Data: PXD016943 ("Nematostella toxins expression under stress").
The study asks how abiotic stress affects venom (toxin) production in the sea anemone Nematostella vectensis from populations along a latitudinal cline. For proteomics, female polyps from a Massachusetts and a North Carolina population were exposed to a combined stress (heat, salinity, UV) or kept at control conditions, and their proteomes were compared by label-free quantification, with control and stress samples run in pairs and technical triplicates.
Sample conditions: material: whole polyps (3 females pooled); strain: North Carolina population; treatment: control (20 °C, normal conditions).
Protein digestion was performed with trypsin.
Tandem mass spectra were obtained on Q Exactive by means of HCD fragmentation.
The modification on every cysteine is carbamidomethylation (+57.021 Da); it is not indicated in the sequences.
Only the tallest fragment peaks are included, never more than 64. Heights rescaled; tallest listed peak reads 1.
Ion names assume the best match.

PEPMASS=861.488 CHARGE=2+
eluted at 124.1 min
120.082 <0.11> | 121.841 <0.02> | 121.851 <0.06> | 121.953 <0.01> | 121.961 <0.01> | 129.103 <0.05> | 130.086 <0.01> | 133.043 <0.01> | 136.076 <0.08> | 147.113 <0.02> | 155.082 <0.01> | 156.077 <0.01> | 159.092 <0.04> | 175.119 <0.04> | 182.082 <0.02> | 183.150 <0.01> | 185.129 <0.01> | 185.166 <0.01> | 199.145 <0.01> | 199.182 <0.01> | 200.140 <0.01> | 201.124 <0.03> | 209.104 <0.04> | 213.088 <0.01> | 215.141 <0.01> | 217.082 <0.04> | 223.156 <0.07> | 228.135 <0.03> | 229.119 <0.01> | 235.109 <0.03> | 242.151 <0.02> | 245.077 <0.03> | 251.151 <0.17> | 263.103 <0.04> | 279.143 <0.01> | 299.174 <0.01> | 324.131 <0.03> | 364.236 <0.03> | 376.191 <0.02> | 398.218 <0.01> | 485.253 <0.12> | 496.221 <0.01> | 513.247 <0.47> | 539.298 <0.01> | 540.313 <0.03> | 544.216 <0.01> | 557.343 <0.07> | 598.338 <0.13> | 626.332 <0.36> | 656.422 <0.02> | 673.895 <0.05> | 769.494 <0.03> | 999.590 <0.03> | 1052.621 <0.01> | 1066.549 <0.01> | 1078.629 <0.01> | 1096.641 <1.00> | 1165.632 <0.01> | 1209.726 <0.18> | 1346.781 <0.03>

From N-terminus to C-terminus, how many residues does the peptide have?
15 residues.

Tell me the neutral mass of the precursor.
1720.961 Da, calculated as (m/z − 1.00728) × 2.

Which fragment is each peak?
y1 +R (175.119); y5 (557.343); y7 +IV (769.494); y9 +TE (999.590); y10 +P (1096.641); y11 +L (1209.726); y12 +H (1346.781); y12++ (673.895); b2 +DF (263.103); b3 +L (376.191); b4 +H (513.247); b5 +L (626.332); b9 (1066.549); b10 +V (1165.632); y5-NH3 (540.313); y10-H2O (1078.629); a2 (235.109); a4 (485.253); a5 (598.338); internal-TL (215.141); internal-LH-CO (223.156); internal-LH (251.151); internal-LHL (364.236); internal-FLH (398.218); imm F (120.082)

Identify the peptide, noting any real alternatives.
1) DFLHLPTEIVPATLR, 99%

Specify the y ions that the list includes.
y1, y5, y7, y9, y10, y11 and y12.

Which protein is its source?
Plectin/eS10 N-terminal domain-containing protein (NEMVEDRAFT_v1g239161, A7RLM9), residues 79 to 93.